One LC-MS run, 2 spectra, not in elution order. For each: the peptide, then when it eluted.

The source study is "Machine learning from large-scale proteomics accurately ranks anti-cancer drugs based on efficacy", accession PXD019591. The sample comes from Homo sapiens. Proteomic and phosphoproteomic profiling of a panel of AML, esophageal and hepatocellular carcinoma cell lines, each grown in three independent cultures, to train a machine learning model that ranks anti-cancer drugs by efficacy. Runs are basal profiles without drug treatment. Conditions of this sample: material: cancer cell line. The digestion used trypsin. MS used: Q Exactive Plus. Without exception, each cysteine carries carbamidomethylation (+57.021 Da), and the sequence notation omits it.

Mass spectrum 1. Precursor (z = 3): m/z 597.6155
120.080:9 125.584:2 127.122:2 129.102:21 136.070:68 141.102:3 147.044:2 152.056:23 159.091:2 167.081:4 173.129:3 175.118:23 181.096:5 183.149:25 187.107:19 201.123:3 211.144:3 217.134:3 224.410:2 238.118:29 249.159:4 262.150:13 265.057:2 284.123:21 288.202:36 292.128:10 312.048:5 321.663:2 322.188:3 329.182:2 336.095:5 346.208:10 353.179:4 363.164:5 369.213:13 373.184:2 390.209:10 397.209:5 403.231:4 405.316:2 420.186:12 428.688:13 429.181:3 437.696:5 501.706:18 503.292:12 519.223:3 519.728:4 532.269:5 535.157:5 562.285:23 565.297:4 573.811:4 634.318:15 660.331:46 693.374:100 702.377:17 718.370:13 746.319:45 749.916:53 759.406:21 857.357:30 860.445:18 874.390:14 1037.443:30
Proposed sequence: S(+79.97)PAPADIAQTVQEDLR
Confidence: confident
Other contenders: -
Peak identities: 167.081 b2-H3PO4 | 175.118 y1 | 238.118 b3-H3PO4 | 265.057 b2 | 284.123 int(PAD) | 288.202 y2 | 321.663 y5-H2O++ | 329.182 int(QTV) | 336.095 b3 | 397.209 int(PADI) | 403.231 y3 | 532.269 y4 | 565.297 int(PAPADI) | 634.318 b7-H3PO4 | 660.331 y5 | 759.406 y6 | 860.445 y7
tR = 62.4 min

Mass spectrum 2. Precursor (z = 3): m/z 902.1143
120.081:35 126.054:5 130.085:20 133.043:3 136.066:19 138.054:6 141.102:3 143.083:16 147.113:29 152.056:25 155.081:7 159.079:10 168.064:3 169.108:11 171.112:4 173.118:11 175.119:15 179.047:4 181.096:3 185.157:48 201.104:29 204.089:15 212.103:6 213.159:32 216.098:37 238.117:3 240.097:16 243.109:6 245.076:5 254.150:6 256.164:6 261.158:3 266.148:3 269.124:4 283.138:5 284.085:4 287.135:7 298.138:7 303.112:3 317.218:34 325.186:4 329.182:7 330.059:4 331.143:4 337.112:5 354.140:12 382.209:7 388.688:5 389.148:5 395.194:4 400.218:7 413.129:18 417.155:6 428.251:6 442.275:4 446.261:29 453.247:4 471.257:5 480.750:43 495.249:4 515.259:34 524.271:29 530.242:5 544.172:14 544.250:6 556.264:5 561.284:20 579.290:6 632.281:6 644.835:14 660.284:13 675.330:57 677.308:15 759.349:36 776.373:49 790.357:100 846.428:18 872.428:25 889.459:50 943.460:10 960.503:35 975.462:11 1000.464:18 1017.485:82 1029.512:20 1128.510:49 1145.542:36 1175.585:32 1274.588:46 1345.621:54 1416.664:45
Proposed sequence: VLFNCAALASQIAAEQNLDNDEGLK
Confidence: confident
Other contenders: -
Peak identities: 120.081 imm. F | 130.085 y1-NH3 | 133.043 imm. C(cam) | 143.083 int(AA) | 147.113 y1 | 171.112 int(GL) | 213.159 b2 | 216.098 int(SQ) | 243.109 int(QN) | 245.076 int(DE) | 256.164 int(AAL) | 261.158 int(LF) | 269.124 int(ASQ-H2O) | 287.135 int(ASQ) | 303.112 int(CAA) | 317.218 y3 | 329.182 int(SQI) | 400.218 int(LASQ) | 417.155 int(NCAA) | 428.251 y4-H2O | 446.261 y4 | 561.284 y5 | 675.330 y6 | 759.349 b7-NH3 | 776.373 b7 | 790.357 y7 | 872.428 b8-NH3 | 889.459 b8 | 960.503 b9 | 1000.464 y9-NH3 | 1017.485 y9 | 1029.512 b10-H2O | 1128.510 y10-NH3 | 1145.542 y10 | 1175.585 b11 | 1274.588 y11 | 1345.621 y12 | 1416.664 y13
tR = 63.8 min